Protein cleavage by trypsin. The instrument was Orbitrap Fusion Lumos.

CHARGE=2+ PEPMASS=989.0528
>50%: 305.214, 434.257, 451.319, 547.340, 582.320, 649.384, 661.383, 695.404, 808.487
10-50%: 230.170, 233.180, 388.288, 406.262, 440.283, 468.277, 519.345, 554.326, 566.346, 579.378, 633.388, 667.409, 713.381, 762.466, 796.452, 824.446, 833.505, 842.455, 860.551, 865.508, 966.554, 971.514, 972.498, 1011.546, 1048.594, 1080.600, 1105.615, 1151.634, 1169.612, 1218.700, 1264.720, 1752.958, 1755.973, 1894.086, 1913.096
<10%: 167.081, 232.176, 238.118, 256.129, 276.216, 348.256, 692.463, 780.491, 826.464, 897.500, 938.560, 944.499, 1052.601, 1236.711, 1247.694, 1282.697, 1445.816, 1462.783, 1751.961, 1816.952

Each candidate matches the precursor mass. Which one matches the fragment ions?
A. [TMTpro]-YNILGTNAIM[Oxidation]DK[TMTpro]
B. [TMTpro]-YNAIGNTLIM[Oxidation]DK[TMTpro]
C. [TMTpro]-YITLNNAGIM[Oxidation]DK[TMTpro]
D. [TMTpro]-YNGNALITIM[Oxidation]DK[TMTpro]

A = [TMTpro]-YNILGTNAIM[Oxidation]DK[TMTpro]. Compare the matched b and y ions: 17 for A, 8 for B, 7 for C and 8 for D.

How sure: near certain, 99%
Assignments:
- cleaved tag, 305.214
- a1, 440.283
- y1, 451.319
- b1, 468.277
- a2, 554.326
- y2, 566.346
- b2, 582.320
- y3-64, 649.384
- a3, 667.409
- b3, 695.404
- y3, 713.381
- y4-64, 762.466
- a4, 780.491
- b4, 808.487
- y4, 826.464
- y5-64, 833.505
- b5, 865.508
- y5, 897.500
- a6, 938.560
- b6, 966.554
- y6, 1011.546
- y7-64, 1048.594
- a7, 1052.601
- b7, 1080.600
- y8-64, 1105.615
- b8, 1151.634
- y8, 1169.612
- y9-64, 1218.700
- b9-17, 1247.694
- b9, 1264.720
- y9, 1282.697
- y11-64, 1445.816
- b11-64, 1462.783